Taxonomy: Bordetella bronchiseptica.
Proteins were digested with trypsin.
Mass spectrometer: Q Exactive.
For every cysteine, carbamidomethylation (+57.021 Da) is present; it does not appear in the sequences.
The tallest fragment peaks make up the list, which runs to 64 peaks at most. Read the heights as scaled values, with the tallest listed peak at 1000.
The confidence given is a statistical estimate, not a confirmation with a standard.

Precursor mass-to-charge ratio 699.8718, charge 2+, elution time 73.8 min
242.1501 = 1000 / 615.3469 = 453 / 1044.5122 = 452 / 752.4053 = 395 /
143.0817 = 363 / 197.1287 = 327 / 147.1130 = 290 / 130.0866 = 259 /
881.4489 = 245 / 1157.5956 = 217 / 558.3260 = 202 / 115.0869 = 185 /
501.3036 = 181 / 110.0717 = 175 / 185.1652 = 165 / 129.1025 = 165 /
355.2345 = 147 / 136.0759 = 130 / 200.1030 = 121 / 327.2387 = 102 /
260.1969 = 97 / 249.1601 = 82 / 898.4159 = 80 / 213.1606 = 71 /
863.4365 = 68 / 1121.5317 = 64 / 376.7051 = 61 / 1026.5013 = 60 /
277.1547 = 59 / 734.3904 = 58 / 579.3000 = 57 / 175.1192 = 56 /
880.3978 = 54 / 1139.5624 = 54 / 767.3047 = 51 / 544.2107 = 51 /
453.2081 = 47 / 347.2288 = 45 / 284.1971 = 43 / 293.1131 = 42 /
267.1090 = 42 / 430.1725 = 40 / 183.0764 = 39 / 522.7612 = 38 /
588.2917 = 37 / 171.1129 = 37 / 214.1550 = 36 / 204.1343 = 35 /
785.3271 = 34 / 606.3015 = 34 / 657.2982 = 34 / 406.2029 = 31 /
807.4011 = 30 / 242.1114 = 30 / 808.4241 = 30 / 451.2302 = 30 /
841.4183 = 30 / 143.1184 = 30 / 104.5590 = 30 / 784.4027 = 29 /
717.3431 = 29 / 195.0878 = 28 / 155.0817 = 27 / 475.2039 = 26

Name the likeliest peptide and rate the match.
- AAVIYEHGGPGSIK (99%)

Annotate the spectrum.
242.1501 → b3
615.3469 → y7
1044.5122 → y10
752.4053 → y8
143.0817 → b2
147.1130 → y1
130.0866 → y1-NH3
881.4489 → y9
1157.5956 → y11
558.3260 → y6
115.0869 → a2
501.3036 → y5
110.0717 → imm(H)
185.1652 → internal VI-CO
129.1025 → y1-H2O
355.2345 → b4
136.0759 → imm(Y)
327.2387 → a4
260.1969 → y2
249.1601 → internal IY-CO
213.1606 → internal VI
863.4365 → y9-H2O
1121.5317 → b12-H2O
376.7051 → y8^2
1026.5013 → y10-H2O
277.1547 → internal IY
734.3904 → y8-H2O
579.3000 → y11^2
347.2288 → y3
284.1971 → internal AVI
293.1131 → internal YE
267.1090 → internal EH
430.1725 → internal YEH
522.7612 → y10^2
171.1129 → internal AV
214.1550 → a3
841.4183 → b8
143.1184 → internal AV-CO
784.4027 → b7
195.0878 → internal HG
155.0817 → internal GP

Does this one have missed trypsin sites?
Missed sites: 0.

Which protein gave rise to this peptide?
Chlorophyll synthesis pathway protein BchC (L490_0932, A0ABR4RH52), residues 3 to 16.

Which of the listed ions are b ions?
b2, b3, b4, b7 and b8.